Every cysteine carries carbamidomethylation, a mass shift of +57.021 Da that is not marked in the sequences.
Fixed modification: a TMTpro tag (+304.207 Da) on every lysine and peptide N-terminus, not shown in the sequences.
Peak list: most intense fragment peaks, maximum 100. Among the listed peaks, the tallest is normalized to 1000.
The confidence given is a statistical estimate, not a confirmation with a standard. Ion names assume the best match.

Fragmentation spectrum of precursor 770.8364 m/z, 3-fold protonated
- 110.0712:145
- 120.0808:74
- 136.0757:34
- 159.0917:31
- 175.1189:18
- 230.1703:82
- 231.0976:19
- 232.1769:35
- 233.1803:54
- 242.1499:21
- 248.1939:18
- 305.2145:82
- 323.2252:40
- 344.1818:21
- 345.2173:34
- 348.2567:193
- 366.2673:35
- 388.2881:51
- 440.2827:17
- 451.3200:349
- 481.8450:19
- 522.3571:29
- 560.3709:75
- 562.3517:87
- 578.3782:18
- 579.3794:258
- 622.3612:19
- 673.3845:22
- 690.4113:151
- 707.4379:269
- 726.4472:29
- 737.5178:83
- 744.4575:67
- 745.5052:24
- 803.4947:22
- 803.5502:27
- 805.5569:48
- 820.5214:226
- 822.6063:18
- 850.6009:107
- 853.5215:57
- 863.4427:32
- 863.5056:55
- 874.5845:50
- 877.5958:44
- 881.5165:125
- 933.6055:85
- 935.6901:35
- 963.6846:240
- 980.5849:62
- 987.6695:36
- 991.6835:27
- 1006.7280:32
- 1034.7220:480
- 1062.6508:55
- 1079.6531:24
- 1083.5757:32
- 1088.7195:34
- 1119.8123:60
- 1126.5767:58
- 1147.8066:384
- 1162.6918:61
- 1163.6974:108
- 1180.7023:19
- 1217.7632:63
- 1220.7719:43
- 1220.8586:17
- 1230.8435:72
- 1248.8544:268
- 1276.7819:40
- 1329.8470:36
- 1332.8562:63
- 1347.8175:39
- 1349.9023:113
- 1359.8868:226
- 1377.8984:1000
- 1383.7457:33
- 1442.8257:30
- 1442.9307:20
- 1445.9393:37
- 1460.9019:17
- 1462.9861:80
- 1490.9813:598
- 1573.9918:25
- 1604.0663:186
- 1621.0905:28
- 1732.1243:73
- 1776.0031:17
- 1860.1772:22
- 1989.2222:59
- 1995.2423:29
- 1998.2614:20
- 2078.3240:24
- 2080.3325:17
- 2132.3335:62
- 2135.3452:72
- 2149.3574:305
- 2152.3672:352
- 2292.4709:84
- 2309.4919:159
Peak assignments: 231.0976 [internal TE] | 242.1499 [internal LQ] | 305.2145 [tag ion] | 344.1818 [internal ITE] | 451.3200 [y1] | 562.3517 [y2-NH3] | 579.3794 [y2] | 690.4113 [y3-NH3] | 707.4379 [y3] | 737.5178 [b1] | 803.4947 [y4-NH3] | 820.5214 [y4] | 822.6063 [a2] | 850.6009 [b2] | 933.6055 [y5] | 935.6901 [a3] | 963.6846 [b3] | 1006.7280 [a4] | 1034.7220 [b4] | 1062.6508 [y6] | 1119.8123 [a5] | 1147.8066 [b5] | 1163.6974 [y7] | 1220.8586 [a6] | 1230.8435 [b6-H2O] | 1248.8544 [b6] | 1276.7819 [y8] | 1347.8175 [y9] | 1349.9023 [a7] | 1359.8868 [b7-H2O] | 1377.8984 [b7] | 1460.9019 [y10] | 1462.9861 [a8] | 1490.9813 [b8] | 1573.9918 [y11] | 1604.0663 [b9] | 1732.1243 [b10] | 1860.1772 [b11]
Plausible peptides: {"KLLAITELLQQK": "99%"}
Modifications: only the fixed ones
Molecular formula: C88[13C]21H191N19[15N]6O27
Error: +0.3 ppm
Bonds covered: 11 of 11
Source protein: Ras GTPase-activating protein 1 (Rasa1, P50904)
Location: 1016-1027
Species: Rattus norvegicus
Order not shown by the fragments: none

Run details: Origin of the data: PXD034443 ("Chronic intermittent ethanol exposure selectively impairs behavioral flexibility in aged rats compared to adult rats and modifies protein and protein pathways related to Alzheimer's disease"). Sample organism: Rattus norvegicus. Sample conditions: material: hippocampus; time: aged (70 weeks old at start); tmt mix: ethanol gavage and water gavage rats; fraction: 7. Protease used: trypsin. Tandem mass spectra were obtained on Q Exactive HF.